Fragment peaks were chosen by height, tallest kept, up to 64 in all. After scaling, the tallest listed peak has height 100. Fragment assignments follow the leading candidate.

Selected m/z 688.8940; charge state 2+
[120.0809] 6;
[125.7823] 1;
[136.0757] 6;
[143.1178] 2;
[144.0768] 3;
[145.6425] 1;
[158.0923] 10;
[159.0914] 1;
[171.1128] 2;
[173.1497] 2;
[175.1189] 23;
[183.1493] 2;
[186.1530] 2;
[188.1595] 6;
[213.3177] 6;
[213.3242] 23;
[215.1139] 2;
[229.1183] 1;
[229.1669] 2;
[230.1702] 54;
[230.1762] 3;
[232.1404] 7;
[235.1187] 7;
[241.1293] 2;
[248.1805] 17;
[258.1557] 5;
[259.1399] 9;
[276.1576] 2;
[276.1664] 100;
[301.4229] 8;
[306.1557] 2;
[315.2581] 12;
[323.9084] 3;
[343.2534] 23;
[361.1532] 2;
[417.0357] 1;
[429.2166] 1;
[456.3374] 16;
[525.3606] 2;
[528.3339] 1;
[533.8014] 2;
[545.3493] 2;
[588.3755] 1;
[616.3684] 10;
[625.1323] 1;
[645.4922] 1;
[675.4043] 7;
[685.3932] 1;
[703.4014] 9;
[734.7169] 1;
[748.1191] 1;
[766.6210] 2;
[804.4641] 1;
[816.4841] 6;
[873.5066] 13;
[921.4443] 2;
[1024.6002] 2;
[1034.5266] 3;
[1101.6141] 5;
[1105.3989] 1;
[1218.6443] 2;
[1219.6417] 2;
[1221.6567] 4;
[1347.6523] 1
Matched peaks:
| m/z | ion |
|---|---|
| 276.17 | y_2 |
| 230.17 | cleaved tag |
| 175.12 | y_1 |
| 343.25 | b_1 |
| 456.34 | b_2 |
| 873.51 | b_6 |
| 315.26 | a_1 |
| 616.37 | b_3 |
| 158.09 | y_1-NH3 |
| 259.14 | y_2-NH3 |
| 703.40 | b_4 |
| 675.40 | a_4 |
| 816.48 | b_5 |
| 1101.61 | b_8 |
| 258.16 | y_2-H2O |
| 1034.53 | y_9 |
| 921.44 | y_8 |
| 171.11 | internal-LG |
| 361.15 | internal-LC(+57.02)S |
| 143.12 | internal-LG-CO |
| 588.38 | a_3 |
| 229.12 | internal-ID |
| 685.39 | b_4-H2O |
Hits:
#1 (+229.16)-LLC(+57.02)SLGIDTR, 99%
Theoretical neutral mass: 1375.7696 Da
Intensity explained: 69%
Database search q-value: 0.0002
Source protein: Aftiphilin (Aftph, Q80WT5)
Location: 723-732
Organism: Mus musculus

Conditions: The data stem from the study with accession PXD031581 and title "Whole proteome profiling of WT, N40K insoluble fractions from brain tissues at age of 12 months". The sample was sourced from Mus musculus. Recorded for this sample: run type: fraction series; material: hippocampus; time: 12 months of age; extract: RIPA-insoluble fraction (8 M urea, 2% SDS); tmt mix: wild type and N40K transgenic; fraction: 30. The digesting enzyme was trypsin. Setup: Q Exactive HF, HCD.